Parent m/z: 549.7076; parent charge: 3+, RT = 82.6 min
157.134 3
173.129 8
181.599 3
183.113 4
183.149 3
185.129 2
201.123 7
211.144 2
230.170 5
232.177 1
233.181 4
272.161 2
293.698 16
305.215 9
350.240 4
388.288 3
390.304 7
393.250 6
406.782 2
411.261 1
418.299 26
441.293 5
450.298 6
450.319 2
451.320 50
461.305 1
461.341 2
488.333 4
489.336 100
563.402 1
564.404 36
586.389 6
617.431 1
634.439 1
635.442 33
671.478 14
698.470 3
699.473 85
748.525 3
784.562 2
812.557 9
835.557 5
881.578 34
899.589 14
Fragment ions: 451.320 [y1]; 564.404 [y2]; 635.442 [y3]; 748.525 [y4]; 835.557 [y5]; 418.299 [b1]; 489.336 [b2]; 586.389 [b3]; 699.473 [b4]; 812.557 [b5]; 899.589 [b6]; 617.431 [y3-H2O]; 881.578 [b6-H2O]; 390.304 [a1]; 461.341 [a2]; 671.478 [a4]; 784.562 [a5]; 157.134 [int IA-CO]; 173.129 [int IS-CO]; 183.113 [int IS-H2O]; 183.149 [int PL-CO]; 185.129 [int IA]; 201.123 [int IS]; 211.144 [int PL]; 272.161 [int SIA]; 411.261 [int PLIS]; 305.215 [tag ion]
Suggested sequence: (tmtpro)-LAPLISIALK(tmtpro) (very strong, 99%)
Mods: a TMTpro tag on the N-terminus and a TMTpro tag on K10 | Calculated monoisotopic mass: 1646.0992 Da | Backbone bonds with an ion: 9 of 9 | Neutral mass: 1646.101 Da | Specificity: one end was not made by the enzyme | Residues the ladder does not order: none

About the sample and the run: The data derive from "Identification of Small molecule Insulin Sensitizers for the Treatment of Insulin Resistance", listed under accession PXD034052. The sample was taken from Mus musculus. The sample: multiplex: pooled TMTpro-16plex channels of mixed experimental conditions. The proteins had been digested by trypsin. Instrument: Orbitrap Eclipse, HCD.